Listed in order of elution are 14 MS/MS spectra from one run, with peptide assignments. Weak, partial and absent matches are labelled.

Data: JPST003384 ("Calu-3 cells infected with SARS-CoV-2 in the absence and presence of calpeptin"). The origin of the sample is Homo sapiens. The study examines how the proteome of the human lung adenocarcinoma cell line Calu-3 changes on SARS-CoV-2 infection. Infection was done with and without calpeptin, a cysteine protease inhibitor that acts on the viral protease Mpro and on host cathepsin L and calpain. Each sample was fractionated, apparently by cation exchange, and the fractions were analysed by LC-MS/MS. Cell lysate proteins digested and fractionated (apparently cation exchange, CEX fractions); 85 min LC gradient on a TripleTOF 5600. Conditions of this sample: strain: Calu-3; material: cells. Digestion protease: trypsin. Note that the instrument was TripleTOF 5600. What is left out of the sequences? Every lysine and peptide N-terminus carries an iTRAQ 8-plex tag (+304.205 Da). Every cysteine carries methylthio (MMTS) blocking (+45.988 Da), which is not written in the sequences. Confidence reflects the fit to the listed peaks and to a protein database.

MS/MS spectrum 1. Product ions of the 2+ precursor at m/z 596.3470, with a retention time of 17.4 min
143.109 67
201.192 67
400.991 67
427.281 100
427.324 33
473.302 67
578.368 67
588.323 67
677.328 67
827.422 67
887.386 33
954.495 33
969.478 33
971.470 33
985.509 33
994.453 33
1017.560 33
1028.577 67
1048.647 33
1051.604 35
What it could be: no reliable match

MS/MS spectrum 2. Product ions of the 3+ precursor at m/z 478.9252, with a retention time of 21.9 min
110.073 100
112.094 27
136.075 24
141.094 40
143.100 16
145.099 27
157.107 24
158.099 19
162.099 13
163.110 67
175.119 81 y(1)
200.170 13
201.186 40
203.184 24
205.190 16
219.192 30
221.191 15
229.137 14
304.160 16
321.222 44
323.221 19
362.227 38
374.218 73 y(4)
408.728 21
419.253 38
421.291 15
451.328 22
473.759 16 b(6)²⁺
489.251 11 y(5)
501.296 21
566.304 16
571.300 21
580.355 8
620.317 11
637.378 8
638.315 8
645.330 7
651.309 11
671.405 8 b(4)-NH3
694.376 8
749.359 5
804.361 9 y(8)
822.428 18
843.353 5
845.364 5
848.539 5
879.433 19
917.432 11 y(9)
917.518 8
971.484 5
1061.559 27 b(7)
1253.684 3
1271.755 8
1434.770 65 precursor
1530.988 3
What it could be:
  GRLGEEDAGAR: possible

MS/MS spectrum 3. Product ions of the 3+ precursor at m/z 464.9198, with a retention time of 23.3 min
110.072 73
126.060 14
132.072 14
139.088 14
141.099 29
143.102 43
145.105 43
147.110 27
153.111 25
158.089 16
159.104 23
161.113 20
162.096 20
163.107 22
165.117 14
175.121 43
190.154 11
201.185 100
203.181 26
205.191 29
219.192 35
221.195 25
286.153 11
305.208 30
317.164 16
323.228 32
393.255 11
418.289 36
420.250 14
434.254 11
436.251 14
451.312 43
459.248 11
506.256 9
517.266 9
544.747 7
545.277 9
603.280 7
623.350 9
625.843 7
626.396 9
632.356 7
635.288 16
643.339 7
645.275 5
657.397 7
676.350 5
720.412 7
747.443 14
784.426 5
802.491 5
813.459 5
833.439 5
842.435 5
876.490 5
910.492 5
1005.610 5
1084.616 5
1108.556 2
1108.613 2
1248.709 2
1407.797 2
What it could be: not identified

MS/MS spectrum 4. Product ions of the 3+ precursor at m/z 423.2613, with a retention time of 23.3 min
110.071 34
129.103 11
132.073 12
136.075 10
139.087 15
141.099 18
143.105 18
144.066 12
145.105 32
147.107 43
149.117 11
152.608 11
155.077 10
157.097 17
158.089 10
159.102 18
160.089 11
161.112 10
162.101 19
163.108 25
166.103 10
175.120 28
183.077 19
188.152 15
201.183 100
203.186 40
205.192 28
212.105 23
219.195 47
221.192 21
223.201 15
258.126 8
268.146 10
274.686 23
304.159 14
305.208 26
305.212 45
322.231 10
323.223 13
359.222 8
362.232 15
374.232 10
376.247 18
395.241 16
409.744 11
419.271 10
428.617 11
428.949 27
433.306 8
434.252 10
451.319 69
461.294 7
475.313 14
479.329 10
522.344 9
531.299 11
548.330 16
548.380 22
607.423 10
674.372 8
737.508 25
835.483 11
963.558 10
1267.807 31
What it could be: unidentified

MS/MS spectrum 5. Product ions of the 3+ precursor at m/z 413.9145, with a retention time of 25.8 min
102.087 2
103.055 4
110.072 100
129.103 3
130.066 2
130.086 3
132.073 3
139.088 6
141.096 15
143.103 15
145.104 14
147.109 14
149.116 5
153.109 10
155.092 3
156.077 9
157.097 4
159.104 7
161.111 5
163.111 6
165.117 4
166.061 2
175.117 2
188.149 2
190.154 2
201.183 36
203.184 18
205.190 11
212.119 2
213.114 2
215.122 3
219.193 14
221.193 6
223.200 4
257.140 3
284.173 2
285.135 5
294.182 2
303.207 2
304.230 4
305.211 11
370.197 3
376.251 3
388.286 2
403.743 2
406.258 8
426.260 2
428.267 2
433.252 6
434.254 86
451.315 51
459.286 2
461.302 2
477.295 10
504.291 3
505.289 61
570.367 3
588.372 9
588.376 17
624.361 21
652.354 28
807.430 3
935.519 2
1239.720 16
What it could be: no peptide assigned

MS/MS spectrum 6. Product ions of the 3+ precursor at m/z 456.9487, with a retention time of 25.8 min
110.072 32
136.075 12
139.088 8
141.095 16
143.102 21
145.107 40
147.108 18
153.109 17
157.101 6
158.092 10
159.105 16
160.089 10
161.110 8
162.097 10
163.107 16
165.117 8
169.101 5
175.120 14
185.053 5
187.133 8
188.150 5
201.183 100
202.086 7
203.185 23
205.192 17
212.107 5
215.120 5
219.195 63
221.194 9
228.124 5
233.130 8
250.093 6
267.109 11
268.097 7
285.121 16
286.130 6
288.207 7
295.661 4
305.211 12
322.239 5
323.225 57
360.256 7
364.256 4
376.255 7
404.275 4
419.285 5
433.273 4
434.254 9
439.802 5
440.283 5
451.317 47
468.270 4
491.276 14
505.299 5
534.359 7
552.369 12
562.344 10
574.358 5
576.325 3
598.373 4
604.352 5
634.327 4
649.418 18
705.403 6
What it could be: no confident match

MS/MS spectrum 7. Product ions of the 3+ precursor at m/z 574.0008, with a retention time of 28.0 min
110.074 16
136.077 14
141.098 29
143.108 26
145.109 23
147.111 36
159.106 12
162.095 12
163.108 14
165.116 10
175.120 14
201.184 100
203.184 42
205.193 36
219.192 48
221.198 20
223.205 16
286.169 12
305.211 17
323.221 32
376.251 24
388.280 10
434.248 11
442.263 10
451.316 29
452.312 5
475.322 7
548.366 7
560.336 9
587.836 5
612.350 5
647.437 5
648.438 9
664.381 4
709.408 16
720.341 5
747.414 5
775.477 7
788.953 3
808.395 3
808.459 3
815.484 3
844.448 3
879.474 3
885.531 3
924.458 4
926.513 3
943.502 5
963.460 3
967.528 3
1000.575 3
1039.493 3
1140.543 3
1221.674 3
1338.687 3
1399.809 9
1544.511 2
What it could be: no reliable match

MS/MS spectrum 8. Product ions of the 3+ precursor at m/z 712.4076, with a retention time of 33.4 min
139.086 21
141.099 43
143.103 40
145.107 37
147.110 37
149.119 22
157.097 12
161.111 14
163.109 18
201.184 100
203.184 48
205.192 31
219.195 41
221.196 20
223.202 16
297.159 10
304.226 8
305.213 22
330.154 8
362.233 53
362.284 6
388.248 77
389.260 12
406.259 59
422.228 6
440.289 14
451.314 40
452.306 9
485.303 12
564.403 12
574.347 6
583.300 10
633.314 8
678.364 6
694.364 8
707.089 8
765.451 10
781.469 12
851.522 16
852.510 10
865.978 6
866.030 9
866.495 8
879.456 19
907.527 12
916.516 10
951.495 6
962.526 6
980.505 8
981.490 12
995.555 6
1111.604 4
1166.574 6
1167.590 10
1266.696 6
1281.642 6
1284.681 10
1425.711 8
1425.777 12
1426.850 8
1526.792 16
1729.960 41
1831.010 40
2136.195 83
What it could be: no confident match

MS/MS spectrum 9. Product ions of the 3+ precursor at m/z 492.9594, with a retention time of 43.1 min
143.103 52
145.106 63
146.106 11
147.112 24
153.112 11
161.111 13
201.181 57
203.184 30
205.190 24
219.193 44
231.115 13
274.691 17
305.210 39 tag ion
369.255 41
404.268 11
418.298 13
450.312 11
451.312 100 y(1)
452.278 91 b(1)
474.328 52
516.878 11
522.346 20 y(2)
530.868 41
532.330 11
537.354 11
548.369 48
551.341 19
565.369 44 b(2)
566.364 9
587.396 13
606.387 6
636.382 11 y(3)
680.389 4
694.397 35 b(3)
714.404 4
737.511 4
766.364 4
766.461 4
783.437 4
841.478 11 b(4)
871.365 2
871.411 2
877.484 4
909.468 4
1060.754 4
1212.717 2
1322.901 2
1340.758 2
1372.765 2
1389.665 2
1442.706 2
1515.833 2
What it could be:
  FIEFNAK: probable
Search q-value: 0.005
Order not shown by the fragments: none

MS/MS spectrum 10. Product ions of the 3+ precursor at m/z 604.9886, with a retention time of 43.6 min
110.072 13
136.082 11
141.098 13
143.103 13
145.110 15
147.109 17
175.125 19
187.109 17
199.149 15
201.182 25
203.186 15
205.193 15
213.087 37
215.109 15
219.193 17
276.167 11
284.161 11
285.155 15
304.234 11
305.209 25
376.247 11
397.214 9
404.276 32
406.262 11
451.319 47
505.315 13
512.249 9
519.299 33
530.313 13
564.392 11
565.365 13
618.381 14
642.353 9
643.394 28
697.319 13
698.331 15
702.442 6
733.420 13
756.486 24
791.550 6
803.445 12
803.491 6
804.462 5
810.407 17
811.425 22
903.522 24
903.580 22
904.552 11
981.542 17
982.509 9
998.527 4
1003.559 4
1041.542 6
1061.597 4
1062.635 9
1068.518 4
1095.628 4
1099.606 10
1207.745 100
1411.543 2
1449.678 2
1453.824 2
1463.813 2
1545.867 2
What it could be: unknown

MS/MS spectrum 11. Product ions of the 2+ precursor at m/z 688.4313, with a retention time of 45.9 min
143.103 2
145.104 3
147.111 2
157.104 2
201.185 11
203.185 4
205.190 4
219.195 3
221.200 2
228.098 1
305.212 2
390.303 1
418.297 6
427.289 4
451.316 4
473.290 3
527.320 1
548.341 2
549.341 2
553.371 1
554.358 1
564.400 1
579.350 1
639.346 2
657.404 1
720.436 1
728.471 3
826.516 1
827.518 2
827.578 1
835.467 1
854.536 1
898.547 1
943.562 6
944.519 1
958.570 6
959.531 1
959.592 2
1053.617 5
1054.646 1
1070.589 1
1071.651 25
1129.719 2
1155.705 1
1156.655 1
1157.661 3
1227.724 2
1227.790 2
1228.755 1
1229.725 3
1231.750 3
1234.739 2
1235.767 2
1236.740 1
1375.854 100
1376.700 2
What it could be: unknown

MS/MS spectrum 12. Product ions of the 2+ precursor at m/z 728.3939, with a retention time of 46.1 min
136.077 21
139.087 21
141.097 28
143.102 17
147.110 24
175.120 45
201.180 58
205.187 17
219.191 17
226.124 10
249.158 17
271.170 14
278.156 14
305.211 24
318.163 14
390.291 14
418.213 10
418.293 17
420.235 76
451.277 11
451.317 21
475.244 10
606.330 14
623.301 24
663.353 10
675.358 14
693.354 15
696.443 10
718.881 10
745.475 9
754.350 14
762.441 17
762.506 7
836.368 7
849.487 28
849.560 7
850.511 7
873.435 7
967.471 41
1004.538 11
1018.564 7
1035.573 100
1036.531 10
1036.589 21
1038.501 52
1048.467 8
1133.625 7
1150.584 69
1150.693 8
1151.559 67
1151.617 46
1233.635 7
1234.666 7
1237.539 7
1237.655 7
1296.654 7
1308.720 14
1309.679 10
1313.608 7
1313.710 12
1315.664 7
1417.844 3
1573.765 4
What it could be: unassigned

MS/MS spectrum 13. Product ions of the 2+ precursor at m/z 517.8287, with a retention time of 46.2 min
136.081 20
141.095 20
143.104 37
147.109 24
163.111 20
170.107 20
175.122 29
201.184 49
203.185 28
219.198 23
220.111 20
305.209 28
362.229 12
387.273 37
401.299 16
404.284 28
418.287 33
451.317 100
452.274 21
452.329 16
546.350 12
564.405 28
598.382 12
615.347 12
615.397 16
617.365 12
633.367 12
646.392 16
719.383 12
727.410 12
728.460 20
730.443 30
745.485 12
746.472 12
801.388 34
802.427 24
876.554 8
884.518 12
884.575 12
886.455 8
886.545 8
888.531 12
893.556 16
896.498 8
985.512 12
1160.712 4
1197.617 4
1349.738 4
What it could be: unidentified

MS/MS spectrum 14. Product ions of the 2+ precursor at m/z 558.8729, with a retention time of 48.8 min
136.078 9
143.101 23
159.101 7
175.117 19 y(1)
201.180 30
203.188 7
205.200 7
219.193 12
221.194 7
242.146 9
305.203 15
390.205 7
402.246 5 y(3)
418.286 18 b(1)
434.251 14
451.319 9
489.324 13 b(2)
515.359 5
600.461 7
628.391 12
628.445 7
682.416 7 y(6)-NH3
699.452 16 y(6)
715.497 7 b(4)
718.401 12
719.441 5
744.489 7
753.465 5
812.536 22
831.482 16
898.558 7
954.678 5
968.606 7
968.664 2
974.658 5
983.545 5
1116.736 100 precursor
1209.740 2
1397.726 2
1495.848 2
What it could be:
  LALLQVR: possible